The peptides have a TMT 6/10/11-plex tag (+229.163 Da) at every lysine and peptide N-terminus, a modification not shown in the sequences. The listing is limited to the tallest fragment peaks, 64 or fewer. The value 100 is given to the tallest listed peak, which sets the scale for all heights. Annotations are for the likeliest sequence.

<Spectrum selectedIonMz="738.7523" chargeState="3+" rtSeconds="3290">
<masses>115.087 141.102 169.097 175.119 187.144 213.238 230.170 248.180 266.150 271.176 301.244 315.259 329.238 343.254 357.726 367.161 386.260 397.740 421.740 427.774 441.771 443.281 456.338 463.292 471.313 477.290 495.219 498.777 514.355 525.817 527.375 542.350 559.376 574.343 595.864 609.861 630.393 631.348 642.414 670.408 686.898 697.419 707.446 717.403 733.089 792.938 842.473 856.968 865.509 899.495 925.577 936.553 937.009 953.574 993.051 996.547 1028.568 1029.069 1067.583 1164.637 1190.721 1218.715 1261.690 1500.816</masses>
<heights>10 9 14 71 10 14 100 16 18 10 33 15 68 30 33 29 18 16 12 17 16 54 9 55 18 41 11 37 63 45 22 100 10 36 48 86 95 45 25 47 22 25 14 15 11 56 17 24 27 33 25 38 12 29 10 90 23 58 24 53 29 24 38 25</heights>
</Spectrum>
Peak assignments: 141.10 is internal PA-CO, 169.10 is internal PA, 175.12 is y1+, 230.17 is tag ion, 266.15 is internal APP, 271.18 is y2-NH3+, 315.26 is a1+, 343.25 is b1+, 357.73 is b4++, 367.16 is internal PGPD, 397.74 is b5-NH3++, 421.74 is y7++, 441.77 is b6++, 471.31 is b2+, 477.29 is b7++, 495.22 is internal PGPDQ, 498.78 is y9++, 525.82 is b8++, 574.34 is b9++, 609.86 is b10++, 630.39 is y5+, 631.35 is y12++, 686.90 is b12++, 697.42 is b4-NH3+, 792.94 is b14++, 842.47 is y7+, 856.97 is b15++, 865.51 is b6-NH3+, 899.50 is y8+, 925.58 is a7+, 936.55 is b7-NH3+, 953.57 is b7+, 996.55 is y9+, 1067.58 is y10+, 1164.64 is y11+, 1190.72 is a10+, 1218.72 is b10+, 1261.69 is y12+, 1500.82 is y15+
Candidate: LQSRPAAPPAPGPDQLTLR - 99%
Chemical formula: C95[13C]4H165N28[15N]O28
Theoretical neutral mass: 2213.2483 Da
Precursor error: -6.0 ppm
Explained intensity: 64%
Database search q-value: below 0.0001
Protein: Synaptic vesicle membrane protein VAT-1 homolog (VAT1, F6XC16)
Organism: Equus caballus
Residues whose order the peaks leave open: S3-R4, P5-A6, P13-D14, L16-L18

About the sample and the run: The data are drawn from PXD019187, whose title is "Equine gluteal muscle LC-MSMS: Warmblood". The sample material stems from Equus caballus. Proteins were digested with trypsin. Instrument | Q Exactive HF.